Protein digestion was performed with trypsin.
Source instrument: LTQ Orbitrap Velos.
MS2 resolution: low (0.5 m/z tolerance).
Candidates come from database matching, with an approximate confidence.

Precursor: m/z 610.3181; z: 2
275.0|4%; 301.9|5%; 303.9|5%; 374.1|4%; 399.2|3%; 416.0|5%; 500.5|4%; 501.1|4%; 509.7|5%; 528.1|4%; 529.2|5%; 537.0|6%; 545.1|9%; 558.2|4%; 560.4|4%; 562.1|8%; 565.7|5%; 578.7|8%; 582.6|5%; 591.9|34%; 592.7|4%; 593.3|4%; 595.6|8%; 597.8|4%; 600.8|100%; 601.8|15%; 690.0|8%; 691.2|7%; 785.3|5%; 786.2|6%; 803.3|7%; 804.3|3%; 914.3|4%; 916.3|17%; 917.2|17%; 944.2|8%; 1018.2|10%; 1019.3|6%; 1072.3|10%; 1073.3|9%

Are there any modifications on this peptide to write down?
No, none.

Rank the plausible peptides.
ESSKENELRK, probability 0.95

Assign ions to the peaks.
m/z 600.8: prec-H2O++
m/z 916.3: y7
m/z 1072.3: y9-H2O
m/z 545.1: y4
m/z 786.2: b7-H2O
m/z 416.0: y3
m/z 303.9: b3
m/z 399.2: y3-NH3